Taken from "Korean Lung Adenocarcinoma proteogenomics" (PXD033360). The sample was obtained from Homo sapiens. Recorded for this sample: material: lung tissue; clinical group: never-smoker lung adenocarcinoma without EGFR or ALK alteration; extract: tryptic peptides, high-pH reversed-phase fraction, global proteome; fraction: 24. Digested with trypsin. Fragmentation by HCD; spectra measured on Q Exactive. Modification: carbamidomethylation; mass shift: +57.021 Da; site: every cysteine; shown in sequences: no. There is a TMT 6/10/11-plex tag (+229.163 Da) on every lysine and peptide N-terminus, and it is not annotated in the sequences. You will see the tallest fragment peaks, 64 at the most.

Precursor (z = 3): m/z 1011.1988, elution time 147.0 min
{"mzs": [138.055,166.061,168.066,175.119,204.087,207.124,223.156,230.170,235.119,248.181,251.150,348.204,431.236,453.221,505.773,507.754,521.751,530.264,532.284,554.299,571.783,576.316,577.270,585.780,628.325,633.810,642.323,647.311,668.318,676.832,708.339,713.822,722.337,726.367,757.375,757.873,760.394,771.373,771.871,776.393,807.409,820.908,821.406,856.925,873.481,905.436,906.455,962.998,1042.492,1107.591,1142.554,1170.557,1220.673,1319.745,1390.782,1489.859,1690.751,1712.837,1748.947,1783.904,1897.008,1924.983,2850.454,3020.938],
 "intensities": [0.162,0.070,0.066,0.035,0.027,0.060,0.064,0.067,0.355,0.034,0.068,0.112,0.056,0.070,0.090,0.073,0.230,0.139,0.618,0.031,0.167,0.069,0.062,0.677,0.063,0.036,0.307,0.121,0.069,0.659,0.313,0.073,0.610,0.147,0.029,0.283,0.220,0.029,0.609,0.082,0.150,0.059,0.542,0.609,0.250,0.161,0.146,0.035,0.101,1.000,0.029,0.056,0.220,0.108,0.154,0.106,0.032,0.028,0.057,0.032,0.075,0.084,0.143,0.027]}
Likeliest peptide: RTCEEHQLCVVAVLPHILDTGAAGR
ID confidence: almost certain
Mods: only the fixed ones | Formula: C126[13C]4H216N39[15N]O39S2 | Calculated mass: 3030.5694 Da | Bond coverage: 18 of 24 | Source protein: Protein disulfide-isomerase A6 (PDIA6, Q15084) | Taxon: Homo sapiens
Peak identities: {"y1 +R": 175.119, "y5": 431.236, "y6 +T": 532.284, "y7 +D": 647.311, "y8 +L": 760.394, "y9 +I": 873.481, "y10 2+ +H": 505.773, "y11 +P": 1107.591, "y11 2+": 554.299, "y12 +L": 1220.673, "y13 +V": 1319.745, "y14 +A": 1390.782, "y15 +V": 1489.859, "y17 +CV": 1748.947, "b4": 776.393, "b5 +E": 905.436, "b5 2+": 453.221, "b6 +H": 1042.492, "b6 2+": 521.751, "b7 +Q": 1170.557, "b7 2+": 585.780, "b8 2+ +L": 642.323, "b9 2+ +C": 722.337, "b10 2+ +V": 771.871, "b11 2+ +V": 821.406, "b12 +A": 1712.837, "b12 2+": 856.925, "b13 2+ +V": 906.455, "b14 +L": 1924.983, "b14 2+": 962.998, "b7-NH3 2+": 577.270, "b8-NH3 2+": 633.810, "b9-NH3 2+": 713.822, "a7": 1142.554, "a14": 1897.008, "internal-PH-CO": 207.124, "internal-HI-CO": 223.156, "internal-PH": 235.119, "internal-HI": 251.150, "internal-LPH": 348.204, "internal-PHILD": 576.316, "whole tag": 230.170}